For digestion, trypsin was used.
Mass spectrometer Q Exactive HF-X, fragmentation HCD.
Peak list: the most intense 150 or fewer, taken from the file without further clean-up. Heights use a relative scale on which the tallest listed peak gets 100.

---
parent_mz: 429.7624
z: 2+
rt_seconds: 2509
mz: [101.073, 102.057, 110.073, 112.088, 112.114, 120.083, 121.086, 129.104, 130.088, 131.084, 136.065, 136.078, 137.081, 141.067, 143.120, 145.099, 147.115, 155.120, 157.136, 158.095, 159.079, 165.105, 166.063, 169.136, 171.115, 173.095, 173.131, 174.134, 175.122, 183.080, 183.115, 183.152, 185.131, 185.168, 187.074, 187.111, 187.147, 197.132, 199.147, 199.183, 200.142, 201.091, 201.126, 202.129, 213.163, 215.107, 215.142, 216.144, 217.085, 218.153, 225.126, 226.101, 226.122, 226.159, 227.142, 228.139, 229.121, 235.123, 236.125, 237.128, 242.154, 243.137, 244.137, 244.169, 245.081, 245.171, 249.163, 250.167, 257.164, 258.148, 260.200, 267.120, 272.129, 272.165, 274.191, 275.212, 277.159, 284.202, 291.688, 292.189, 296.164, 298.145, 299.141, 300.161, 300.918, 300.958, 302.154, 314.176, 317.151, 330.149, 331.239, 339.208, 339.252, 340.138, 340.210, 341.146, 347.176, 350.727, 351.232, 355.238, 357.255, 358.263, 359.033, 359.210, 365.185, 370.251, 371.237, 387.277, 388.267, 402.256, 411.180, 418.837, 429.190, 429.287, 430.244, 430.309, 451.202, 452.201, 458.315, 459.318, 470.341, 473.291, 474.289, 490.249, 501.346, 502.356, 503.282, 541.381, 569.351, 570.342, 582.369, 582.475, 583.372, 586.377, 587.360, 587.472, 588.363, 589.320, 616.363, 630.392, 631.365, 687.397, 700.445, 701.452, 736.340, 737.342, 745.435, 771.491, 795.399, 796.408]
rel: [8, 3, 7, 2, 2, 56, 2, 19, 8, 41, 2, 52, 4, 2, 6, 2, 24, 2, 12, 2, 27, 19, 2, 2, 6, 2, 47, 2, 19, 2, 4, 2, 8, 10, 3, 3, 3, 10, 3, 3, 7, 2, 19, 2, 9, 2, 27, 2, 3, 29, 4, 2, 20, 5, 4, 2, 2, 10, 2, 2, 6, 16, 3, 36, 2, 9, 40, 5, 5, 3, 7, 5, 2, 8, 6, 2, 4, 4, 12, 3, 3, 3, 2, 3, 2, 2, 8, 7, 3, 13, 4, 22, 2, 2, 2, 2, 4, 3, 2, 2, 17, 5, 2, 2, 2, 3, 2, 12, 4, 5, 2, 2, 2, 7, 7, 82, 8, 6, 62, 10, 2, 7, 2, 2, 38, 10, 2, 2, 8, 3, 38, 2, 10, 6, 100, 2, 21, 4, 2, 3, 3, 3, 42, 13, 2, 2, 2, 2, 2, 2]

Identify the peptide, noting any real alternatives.
SAIEAIVR (0.99)

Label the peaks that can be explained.
| m/z | ion |
|---|---|
| 102.057 | Imm-E |
| 112.088 | Imm-R-NH3 |
| 131.084 | a2 |
| 141.067 | b2-H2O |
| 158.095 | y1-NH3 |
| 159.079 | b2 |
| 175.122 | y1 |
| 244.169 | a3 |
| 245.171 | a3 M+1 |
| 257.164 | y2-NH3 |
| 272.165 | b3 |
| 274.191 | y2 |
| 284.202 | internal AIV |
| 296.164 | internal AIE-H2O |
| 314.176 | internal AIE |
| 350.727 | y6 2+ |
| 351.232 | y6 2+ M+1 |
| 370.251 | y3-NH3 |
| 387.277 | y3 |
| 458.315 | y4 |
| 459.318 | y4 M+1 |
| 569.351 | y5-H2O |
| 587.360 | y5 |
| 588.363 | y5 M+1 |
| 700.445 | y6 |
| 701.452 | y6 M+1 |
| 771.491 | y7 |

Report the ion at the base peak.
The m/z 587.360 peak is y5, meaning the last 5 residues (EAIVR), charge 1+.

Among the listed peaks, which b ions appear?
b2 and b3.

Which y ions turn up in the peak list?
y1, y2, y3, y4, y5, y6 and y7.

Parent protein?
Ethanolamine utilization protein EutQ (eutQ, A0A1D2KQP0, Brochothrix thermosphacta), residues 7 to 14.